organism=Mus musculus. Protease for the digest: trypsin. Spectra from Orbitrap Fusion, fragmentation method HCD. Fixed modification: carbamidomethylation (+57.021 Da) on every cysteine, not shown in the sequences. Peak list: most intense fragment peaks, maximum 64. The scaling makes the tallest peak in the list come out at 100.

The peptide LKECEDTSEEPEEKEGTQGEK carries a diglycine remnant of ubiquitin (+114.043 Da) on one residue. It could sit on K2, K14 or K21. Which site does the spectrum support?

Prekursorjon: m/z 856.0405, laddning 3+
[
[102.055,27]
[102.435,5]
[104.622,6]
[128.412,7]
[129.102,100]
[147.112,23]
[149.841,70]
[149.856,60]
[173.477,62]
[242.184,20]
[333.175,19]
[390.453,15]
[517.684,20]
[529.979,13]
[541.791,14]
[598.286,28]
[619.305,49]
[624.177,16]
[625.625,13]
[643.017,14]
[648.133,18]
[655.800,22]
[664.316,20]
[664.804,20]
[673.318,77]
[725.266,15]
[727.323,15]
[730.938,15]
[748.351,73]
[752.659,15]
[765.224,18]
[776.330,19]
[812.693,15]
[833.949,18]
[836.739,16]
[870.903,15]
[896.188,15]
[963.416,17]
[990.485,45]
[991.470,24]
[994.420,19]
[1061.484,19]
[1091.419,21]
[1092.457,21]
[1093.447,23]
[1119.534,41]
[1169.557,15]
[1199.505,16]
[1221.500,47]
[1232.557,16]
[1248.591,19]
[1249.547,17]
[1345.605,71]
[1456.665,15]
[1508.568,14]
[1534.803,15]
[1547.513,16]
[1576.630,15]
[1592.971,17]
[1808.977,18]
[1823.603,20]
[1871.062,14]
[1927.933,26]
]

Assigned site K14: LKECEDTSEEPEEK(gg)EGTQGEK. A fit to y1 at 147.112, y6 at 619.305 and y7 at 748.351 is obtained with K14 and not with K21. For y11²⁺ at 673.318, b10 at 1221.500 and y11 at 1345.605, K14 gives a match and placement on K2 gives none.

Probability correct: 99%
What each peak is:
immonium E: 102.055
y1-H2O: 129.102
y1: 147.112
b2: 242.184
y3: 333.175
internal PEEK(gg): 598.286
y6: 619.305
y11-H2O²⁺: 664.316
y11-NH3²⁺: 664.804
y11²⁺: 673.318
internal PEEK(gg)E: 727.323
y7: 748.351
b8: 963.416
y8: 990.485
b16-NH3²⁺: 994.420
b9: 1092.457
y9: 1119.534
b10: 1221.500
y10: 1248.591
y11: 1345.605
y12-H2O: 1456.665
b13: 1576.630